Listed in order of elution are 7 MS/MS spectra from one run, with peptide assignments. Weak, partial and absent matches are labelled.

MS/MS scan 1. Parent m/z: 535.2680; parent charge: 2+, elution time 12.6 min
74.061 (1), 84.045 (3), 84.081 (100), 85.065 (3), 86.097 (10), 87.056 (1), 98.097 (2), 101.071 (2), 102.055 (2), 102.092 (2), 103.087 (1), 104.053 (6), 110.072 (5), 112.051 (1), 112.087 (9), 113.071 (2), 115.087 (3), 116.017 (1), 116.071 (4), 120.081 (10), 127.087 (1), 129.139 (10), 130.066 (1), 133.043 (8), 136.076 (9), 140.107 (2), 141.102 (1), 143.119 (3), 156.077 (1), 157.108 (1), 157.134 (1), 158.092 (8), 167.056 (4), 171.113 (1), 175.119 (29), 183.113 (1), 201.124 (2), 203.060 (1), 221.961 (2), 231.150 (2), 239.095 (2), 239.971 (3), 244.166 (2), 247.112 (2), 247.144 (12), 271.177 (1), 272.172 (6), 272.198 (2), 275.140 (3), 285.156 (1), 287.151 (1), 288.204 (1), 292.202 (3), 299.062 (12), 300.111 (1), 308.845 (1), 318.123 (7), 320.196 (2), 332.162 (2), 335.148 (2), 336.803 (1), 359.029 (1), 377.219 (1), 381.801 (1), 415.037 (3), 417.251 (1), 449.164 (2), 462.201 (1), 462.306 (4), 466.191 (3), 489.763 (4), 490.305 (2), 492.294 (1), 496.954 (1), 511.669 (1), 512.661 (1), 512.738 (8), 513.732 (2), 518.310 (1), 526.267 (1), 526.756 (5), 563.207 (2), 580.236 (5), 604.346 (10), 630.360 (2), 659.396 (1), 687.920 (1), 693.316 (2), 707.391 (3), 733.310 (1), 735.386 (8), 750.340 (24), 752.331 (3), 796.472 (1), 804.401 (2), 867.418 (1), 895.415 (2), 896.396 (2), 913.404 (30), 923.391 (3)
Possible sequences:
* (me2)-KYGLNMC(cam)R [65%]
* K(me2)YGLNMC(cam)R [25%]
Too few site-determining ions to place the modification firmly.
Species: Mus musculus
Neutral mass: 1068.521 Da
Assigned peaks, taking the likeliest candidate: 175.119 y1 | 335.148 y2 | 466.191 y3 | 580.236 y4 | 693.316 y5 | 750.340 y6 | 913.404 y7 | 157.134 b1 | 320.196 b2 | 377.219 b3 | 490.305 b4 | 604.346 b5 | 735.386 b6 | 895.415 b7 | 157.108 y1-H2O | 158.092 y1-NH3 | 318.123 y2-NH3 | 449.164 y3-NH3 | 563.207 y4-NH3 | 733.310 y6-NH3 | 129.139 a1 | 292.202 a2 | 462.306 a4 | 707.391 a6 | 867.418 a7 | 526.267 precursor-H2O++ | 526.756 precursor-NH3++ | 285.156 internal-GLN | 84.081 imm. K-NH3 | 86.097 imm. L/I | 87.056 imm. N | 104.053 imm. M | 112.087 imm. R-NH3 | 133.043 imm. C(cam) | 136.076 imm. Y

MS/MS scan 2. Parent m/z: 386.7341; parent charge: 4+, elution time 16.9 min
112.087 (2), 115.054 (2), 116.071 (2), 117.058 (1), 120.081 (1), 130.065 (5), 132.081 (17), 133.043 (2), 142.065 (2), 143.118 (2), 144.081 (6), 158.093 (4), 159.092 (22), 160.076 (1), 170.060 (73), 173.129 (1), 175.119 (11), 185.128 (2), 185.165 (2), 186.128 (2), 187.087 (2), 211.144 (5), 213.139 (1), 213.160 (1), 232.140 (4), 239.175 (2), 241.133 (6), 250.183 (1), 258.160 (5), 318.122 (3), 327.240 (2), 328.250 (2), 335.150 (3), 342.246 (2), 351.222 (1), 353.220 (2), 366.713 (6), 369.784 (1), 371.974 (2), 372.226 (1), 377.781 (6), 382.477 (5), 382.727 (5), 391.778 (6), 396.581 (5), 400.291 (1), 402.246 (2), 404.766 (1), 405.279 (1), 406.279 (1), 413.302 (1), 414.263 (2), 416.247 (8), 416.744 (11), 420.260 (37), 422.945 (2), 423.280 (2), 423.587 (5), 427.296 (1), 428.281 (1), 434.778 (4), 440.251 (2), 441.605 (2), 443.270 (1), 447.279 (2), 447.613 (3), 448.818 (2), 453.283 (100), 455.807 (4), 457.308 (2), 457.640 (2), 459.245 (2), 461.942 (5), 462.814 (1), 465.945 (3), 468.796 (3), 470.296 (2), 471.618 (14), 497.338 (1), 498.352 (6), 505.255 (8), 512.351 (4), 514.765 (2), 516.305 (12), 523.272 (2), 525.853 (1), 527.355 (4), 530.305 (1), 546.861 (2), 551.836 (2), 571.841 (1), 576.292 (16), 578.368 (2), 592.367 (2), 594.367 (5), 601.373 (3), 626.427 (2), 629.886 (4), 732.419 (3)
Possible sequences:
* WVAK(me2)SLVK(me2)AGLC(cam)R [90%]
Calculated monoisotopic mass: 1542.9068 Da
Bond coverage: 10 of 12
Species: Mus musculus
Neutral mass: 1542.907 Da
Order taken from the database: S5-L6, G10-L11
Assigned peaks: 175.119 y1 | 335.150 y2 | 505.255 y4 | 576.292 y5 | 732.419 y6 | 366.713 y6++ | 416.247 y7++ | 516.305 y9++ | 594.367 y10++ | 396.581 y10+++ | 629.886 y11++ | 420.260 y11+++ | 453.283 y12+++ | 158.093 y1-NH3 | 318.122 y2-NH3 | 258.160 a2 | 382.477 precursor-NH3++++ | 185.165 internal-LV-CO | 213.160 internal-LV | 327.240 internal-VAK(me2) | 112.087 imm. R-NH3 | 133.043 imm. C(cam) | 159.092 imm. W | 382.727 precursor-NH3++++ isotope

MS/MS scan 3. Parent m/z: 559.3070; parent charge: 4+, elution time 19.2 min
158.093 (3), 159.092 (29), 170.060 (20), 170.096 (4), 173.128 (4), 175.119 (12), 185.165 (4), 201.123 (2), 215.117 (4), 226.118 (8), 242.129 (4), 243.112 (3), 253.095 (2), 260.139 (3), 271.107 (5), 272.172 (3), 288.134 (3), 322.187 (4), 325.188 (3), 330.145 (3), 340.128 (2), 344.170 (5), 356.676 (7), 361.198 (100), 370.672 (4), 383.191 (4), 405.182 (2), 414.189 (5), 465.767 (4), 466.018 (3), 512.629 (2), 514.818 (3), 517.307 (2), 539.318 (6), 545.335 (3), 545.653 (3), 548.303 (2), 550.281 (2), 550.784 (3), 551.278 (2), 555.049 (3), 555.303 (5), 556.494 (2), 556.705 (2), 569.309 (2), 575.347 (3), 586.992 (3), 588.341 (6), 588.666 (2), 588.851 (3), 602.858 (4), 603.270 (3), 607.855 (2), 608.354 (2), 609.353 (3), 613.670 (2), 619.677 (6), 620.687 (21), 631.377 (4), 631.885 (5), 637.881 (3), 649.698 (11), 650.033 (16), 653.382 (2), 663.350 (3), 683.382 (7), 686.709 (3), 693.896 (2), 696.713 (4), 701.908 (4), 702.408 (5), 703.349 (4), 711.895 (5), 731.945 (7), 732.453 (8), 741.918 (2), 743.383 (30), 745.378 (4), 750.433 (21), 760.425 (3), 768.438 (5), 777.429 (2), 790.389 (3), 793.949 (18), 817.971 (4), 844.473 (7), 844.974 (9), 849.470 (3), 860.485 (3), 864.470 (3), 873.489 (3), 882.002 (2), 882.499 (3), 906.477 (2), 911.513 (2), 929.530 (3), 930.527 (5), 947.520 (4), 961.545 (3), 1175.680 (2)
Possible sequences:
* WTSPQVIK(me2)ETHK(me2)PLGDWR [85%]
Calculated monoisotopic mass: 2233.2008 Da
Bond coverage: 11 of 17
Species: Mus musculus
Neutral mass: 2233.199 Da
Order taken from the database: K8-E9, T10-K12, P13-D16
Assigned peaks: 175.119 y1 | 361.198 y2 | 743.383 y6 | 569.309 y9++ | 711.895 y11++ | 768.438 y12++ | 512.629 y12+++ | 817.971 y13++ | 545.653 y13+++ | 882.002 y14++ | 588.341 y14+++ | 930.527 y15++ | 620.687 y15+++ | 465.767 y15++++ | 649.698 y16+++ | 683.382 y17+++ | 288.134 b2 | 158.093 y1-NH3 | 344.170 y2-NH3 | 873.489 y14-NH3++ | 260.139 a2 | 555.049 precursor-NH3++++ | 226.118 internal-PQ | 325.188 internal-PQV | 383.191 internal-PLGD | 159.092 imm. W | 466.018 y15++++ isotope | 555.303 precursor-NH3++++ isotope | 650.033 y16+++ isotope | 882.499 y14++ isotope

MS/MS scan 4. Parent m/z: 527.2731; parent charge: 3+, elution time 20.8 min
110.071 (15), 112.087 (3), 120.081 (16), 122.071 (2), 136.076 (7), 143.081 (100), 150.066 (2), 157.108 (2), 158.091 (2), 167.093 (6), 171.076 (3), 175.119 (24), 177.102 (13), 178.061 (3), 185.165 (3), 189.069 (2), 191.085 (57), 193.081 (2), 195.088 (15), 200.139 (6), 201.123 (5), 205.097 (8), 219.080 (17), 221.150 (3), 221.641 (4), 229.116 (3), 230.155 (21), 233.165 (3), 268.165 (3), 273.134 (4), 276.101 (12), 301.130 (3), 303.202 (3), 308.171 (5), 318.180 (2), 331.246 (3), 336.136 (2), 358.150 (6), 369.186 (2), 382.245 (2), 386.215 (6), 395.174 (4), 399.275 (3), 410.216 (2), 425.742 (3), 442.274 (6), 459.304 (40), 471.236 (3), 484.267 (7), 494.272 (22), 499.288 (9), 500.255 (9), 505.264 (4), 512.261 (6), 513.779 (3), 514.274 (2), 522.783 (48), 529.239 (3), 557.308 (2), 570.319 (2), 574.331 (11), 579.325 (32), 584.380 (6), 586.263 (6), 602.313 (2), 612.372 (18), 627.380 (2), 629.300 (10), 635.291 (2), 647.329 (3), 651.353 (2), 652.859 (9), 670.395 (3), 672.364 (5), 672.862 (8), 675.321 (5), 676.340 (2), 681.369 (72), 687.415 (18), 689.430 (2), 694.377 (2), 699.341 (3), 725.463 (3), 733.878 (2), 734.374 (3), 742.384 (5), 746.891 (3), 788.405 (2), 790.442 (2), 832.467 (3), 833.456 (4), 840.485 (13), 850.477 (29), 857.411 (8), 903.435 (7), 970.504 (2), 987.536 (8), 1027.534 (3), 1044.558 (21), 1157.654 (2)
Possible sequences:
* SMGFIGHYLDQK(me2)R [90%]
Calculated monoisotopic mass: 1578.7977 Da
Bond coverage: 12 of 12
Species: Mus musculus
Neutral mass: 1578.797 Da
Order taken from the database: none
Assigned peaks: 175.119 y1 | 331.246 y2 | 459.304 y3 | 230.155 y3++ | 574.331 y4 | 687.415 y5 | 850.477 y6 | 425.742 y6++ | 987.536 y7 | 494.272 y7++ | 1044.558 y8 | 522.783 y8++ | 579.325 y9++ | 652.859 y10++ | 681.369 y11++ | 746.891 y12++ | 219.080 b2 | 276.101 b3 | 157.108 y1-H2O | 158.091 y1-NH3 | 442.274 y3-NH3 | 221.641 y3-NH3++ | 557.308 y4-NH3 | 670.395 y5-NH3 | 832.467 y6-H2O | 833.456 y6-NH3 | 970.504 y7-NH3 | 1027.534 y8-NH3 | 513.779 y8-H2O++ | 514.274 y8-NH3++ | 570.319 y9-H2O++ | 672.364 y11-H2O++ | 672.862 y11-NH3++ | 191.085 a2 | 167.093 internal-GH-CO | 177.102 internal-GF-CO | 189.069 internal-MG | 195.088 internal-GH | 201.123 internal-LD-CO | 205.097 internal-GF | 229.116 internal-LD | 273.134 internal-HY-CO | 301.130 internal-HY | 308.171 internal-IGH | 318.180 internal-GFI | 336.136 internal-MGF | 358.150 internal-GHY | 471.236 internal-IGHY | 529.239 internal-HYLD | 110.071 imm. H | 112.087 imm. R-NH3 | 120.081 imm. F | 136.076 imm. Y

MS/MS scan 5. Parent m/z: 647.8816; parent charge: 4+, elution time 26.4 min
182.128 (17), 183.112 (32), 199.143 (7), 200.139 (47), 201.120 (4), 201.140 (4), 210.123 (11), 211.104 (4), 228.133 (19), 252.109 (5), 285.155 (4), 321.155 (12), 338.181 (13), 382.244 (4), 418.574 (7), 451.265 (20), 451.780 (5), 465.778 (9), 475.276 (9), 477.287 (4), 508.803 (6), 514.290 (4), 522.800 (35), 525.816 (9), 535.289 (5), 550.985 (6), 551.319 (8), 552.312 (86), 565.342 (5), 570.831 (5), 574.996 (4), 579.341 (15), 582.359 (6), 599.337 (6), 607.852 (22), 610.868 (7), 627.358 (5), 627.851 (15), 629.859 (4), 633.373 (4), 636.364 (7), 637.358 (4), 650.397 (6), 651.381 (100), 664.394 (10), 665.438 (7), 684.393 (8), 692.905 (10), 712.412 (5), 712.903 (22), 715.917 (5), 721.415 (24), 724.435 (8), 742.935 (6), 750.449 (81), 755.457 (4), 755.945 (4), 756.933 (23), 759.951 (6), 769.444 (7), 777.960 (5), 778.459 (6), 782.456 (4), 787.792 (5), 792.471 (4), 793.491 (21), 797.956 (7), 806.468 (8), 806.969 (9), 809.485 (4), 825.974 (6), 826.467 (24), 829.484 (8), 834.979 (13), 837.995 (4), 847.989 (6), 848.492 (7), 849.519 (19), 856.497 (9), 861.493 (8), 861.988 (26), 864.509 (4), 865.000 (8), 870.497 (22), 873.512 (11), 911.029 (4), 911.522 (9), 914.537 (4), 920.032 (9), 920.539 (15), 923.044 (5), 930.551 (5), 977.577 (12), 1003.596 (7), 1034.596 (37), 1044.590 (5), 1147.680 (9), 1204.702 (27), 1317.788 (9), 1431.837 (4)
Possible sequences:
* QVPGAK(me2)VALQHNLGLGGAVVVTLYR [75%]
Neutral mass: 2587.497 Da
Assigned peaks: 338.181 y2 | 451.265 y3 | 552.312 y4 | 651.381 y5 | 750.449 y6 | 849.519 y7 | 977.577 y9 | 1034.596 y10 | 1147.680 y11 | 1204.702 y12 | 1317.788 y13 | 1431.837 y14 | 787.792 y23+++ | 228.133 b2 | 579.341 b11++ | 636.364 b12++ | 692.905 b13++ | 721.415 b14++ | 777.960 b15++ | 806.468 b16++ | 834.979 b17++ | 870.497 b18++ | 920.032 b19++ | 321.155 y2-NH3 | 535.289 y4-NH3 | 633.373 y5-H2O | 565.342 y11-H2O++ | 650.397 y13-H2O++ | 210.123 b2-H2O | 211.104 b2-NH3 | 1003.596 b10-NH3 | 570.831 b11-NH3++ | 627.358 b12-H2O++ | 627.851 b12-NH3++ | 684.393 b13-NH3++ | 712.412 b14-H2O++ | 712.903 b14-NH3++ | 769.444 b15-NH3++ | 797.956 b16-NH3++ | 825.974 b17-H2O++ | 826.467 b17-NH3++ | 861.493 b18-H2O++ | 861.988 b18-NH3++ | 911.029 b19-H2O++ | 911.522 b19-NH3++ | 200.139 a2 | 199.143 internal-VV | 252.109 internal-HN | 285.155 internal-NLG | 382.244 internal-PGAK(me2) | 201.140 a2 isotope | 778.459 b15++ isotope | 806.969 b16++ isotope | 920.539 b19++ isotope

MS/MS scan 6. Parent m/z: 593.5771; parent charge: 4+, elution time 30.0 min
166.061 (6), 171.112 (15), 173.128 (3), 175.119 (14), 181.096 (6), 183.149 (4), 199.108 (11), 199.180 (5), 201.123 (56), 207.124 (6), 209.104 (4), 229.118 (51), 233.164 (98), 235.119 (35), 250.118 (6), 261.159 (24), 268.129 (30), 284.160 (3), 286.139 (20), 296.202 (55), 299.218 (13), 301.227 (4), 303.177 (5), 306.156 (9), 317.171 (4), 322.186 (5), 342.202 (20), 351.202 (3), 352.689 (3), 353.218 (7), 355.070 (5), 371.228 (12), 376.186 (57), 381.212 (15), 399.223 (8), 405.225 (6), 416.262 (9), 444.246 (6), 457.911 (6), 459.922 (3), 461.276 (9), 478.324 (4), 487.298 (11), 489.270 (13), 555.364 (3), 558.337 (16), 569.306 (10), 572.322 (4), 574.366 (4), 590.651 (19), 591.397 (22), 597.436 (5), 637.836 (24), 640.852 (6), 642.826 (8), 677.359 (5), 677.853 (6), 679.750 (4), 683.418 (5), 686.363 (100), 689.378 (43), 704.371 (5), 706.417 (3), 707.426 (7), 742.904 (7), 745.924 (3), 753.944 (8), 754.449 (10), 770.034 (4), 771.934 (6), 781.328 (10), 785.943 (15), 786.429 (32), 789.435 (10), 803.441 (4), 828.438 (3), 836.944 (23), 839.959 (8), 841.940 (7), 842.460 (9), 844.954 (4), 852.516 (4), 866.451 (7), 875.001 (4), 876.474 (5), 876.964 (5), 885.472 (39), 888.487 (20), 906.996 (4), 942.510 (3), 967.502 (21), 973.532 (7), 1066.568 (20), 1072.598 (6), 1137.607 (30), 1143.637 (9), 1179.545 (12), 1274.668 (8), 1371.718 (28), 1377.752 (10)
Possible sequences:
* FIDLLPTSLPHAVTC(cam)DIK(me2)FR [85%]
Calculated monoisotopic mass: 2370.2770 Da
Bond coverage: 16 of 19
Species: Mus musculus
Neutral mass: 2370.279 Da
Order taken from the database: F1-I2, T7-S8, I17-K18
Assigned peaks: 175.119 y1 | 322.186 y2 | 591.397 y4 | 296.202 y4++ | 706.417 y5 | 866.451 y6 | 967.502 y7 | 1066.568 y8 | 1137.607 y9 | 569.306 y9++ | 1274.668 y10 | 637.836 y10++ | 1371.718 y11 | 686.363 y11++ | 457.911 y11+++ | 742.904 y12++ | 836.944 y14++ | 885.472 y15++ | 590.651 y15+++ | 261.159 b2 | 376.186 b3 | 489.270 b4 | 574.366 y4-NH3 | 677.359 y11-H2O++ | 677.853 y11-NH3++ | 828.438 y14-NH3++ | 876.964 y15-NH3++ | 233.164 a2 | 461.276 a4 | 171.112 internal-AV | 173.128 internal-SL-CO | 181.096 internal-PT-H2O | 199.108 internal-PT | 201.123 internal-SL | 207.124 internal-PH-CO | 209.104 internal-HA | 229.118 internal-ID | 235.119 internal-PH | 268.129 internal-PTS-H2O | 286.139 internal-PTS | 306.156 internal-PHA | 342.202 internal-IDL | 399.223 internal-LPTS | 405.225 internal-PHAV

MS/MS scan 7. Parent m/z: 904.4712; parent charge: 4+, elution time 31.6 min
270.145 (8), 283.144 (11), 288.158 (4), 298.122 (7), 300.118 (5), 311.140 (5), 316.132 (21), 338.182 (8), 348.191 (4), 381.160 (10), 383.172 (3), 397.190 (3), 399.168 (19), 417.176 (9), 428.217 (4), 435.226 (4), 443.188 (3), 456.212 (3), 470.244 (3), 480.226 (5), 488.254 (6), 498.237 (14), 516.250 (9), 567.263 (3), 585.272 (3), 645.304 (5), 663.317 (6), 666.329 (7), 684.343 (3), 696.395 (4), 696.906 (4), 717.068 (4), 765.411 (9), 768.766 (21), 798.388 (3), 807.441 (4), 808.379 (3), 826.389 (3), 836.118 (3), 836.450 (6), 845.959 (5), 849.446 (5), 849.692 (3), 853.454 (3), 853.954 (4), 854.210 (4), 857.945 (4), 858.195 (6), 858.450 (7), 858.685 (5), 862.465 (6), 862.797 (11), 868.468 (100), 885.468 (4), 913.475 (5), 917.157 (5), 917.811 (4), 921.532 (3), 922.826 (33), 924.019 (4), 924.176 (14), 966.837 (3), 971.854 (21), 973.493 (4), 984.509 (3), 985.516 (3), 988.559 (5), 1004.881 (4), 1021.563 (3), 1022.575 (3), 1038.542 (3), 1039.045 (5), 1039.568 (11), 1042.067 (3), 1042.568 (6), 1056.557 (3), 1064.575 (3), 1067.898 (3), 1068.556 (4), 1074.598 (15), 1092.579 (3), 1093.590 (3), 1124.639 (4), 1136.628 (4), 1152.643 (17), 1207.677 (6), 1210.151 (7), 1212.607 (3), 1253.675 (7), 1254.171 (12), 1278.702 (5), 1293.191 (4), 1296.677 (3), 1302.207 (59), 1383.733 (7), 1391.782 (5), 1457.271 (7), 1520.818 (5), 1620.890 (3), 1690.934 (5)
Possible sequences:
* SVPMSTVFYPSDGVATEK(me2)AVELAANTK(me2)GIC(cam)FIR [90%]
Calculated monoisotopic mass: 3613.8524 Da
Bond coverage: 21 of 32
Species: Mus musculus
Neutral mass: 3613.856 Da
Order taken from the database: S1-V2, P3-S5, G13-V14, A15-T16, A19-V20, G28-R33
Assigned peaks: 765.411 y6 | 921.532 y7 | 1022.575 y8 | 1136.628 y9 | 1207.677 y10 | 1278.702 y11 | 1391.782 y12 | 696.395 y12++ | 1520.818 y13 | 1690.934 y15 | 845.959 y15++ | 924.019 y16++ | 988.559 y17++ | 1074.598 y19++ | 1152.643 y21++ | 768.766 y21+++ | 1210.151 y22++ | 1253.675 y23++ | 836.118 y23+++ | 1302.207 y24++ | 868.468 y24+++ | 1383.733 y25++ | 922.826 y25+++ | 1457.271 y26++ | 971.854 y26+++ | 1004.881 y27+++ | 1038.542 y28+++ | 857.945 y31++++ | 1293.191 y24-H2O++ | 397.190 b4-H2O | 585.272 b6-H2O | 684.343 b7-H2O | 270.145 internal-STV-H2O | 283.144 internal-FY-CO | 288.158 internal-STV | 298.122 internal-PMS-H2O | 300.118 internal-PSD | 311.140 internal-FY | 316.132 internal-PMS | 348.191 internal-TVF | 435.226 internal-STVF | 456.212 internal-PSDGV | 516.250 internal-PMSTV | 663.317 internal-PMSTVF | 836.450 y23+++ isotope | 858.195 y31++++ isotope | 858.450 y31++++ 2nd isotope | 1254.171 y23++ isotope

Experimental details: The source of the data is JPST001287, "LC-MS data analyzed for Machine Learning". Organism of origin: Mus musculus. Conditions of this sample: strain: C57BL/6; material: liver; health: healthy adult male; extract: tryptic and Lys-C peptides; mix: light and heavy dimethyl-labelled liver digest 1:1. The protein sample was treated with trypsin for digestion. Instrument of acquisition: Q Exactive.